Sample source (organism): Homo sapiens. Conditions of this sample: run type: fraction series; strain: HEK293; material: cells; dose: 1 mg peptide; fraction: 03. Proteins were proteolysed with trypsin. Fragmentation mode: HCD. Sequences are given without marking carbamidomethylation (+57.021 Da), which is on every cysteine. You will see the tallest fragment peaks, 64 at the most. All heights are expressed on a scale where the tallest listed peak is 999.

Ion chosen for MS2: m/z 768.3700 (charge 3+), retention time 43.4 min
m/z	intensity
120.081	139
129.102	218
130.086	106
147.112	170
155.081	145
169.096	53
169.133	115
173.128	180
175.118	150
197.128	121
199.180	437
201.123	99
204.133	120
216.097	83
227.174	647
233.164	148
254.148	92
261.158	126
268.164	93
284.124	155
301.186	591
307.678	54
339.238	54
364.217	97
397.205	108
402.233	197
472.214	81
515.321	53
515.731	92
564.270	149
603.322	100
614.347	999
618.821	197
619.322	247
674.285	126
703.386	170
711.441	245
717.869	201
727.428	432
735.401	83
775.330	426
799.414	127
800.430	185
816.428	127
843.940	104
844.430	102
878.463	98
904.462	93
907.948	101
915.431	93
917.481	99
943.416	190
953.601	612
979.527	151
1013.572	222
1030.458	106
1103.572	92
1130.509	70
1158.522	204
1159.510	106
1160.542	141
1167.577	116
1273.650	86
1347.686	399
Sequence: SRWDETPASQMGGSTPVLTPGK as its M+1 isotope
Conf.: 80%
Could also be: SRWDETPASQ[+0.9840]MGGSTPVLTPGK (prob. 10%)
Organism: Homo sapiens
What each peak is (top candidate): 129.102 [y(1)-H2O] | 130.086 [y(1)-NH3] | 147.112 [y(1)] | 204.133 [y(2)] | 301.186 [y(3)] | 402.233 [y(4)] | 472.214 [b(8)^2+] | 515.321 [y(5)] | 515.731 [b(9)^2+] | 674.285 [b(5)] | 711.441 [y(7)] | 775.330 [b(6)] | 915.431 [a(8)] | 943.416 [b(8)] | 1013.572 [y(11)] | 1030.458 [b(9)] | 1158.522 [b(10)]